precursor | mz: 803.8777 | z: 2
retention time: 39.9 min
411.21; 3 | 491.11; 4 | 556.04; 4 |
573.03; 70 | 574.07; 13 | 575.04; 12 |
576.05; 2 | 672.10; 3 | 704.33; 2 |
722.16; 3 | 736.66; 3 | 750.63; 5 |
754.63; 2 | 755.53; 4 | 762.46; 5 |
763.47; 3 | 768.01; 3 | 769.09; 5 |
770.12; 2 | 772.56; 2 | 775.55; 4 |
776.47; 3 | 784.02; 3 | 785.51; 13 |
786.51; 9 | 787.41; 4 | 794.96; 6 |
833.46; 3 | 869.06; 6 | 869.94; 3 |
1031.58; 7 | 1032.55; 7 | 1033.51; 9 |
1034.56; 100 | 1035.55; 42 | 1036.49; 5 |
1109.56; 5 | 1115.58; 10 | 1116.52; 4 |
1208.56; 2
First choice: GFGHVEFATAEDAQK, 0.99
Mods: none; Molecular formula: C71H103N19O24; Theoretical neutral mass: 1605.7423 Da; Precursor mass error: -0.9 ppm; Explained intensity: 6%; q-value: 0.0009; Residues whose order the peaks leave open: F2-H4, E6-F7, T9-K15
Explained peaks:
* 794.96 = prec-H2O^2
* 762.46 = y7
* 1109.56 = y10
* 775.55 = y14^2
* 833.46 = y8
* 1208.56 = y11

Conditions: Protein digestion was performed with trypsin. Note that fragmentation was by CID. The fragment scans are low resolution (about ±0.5 m/z).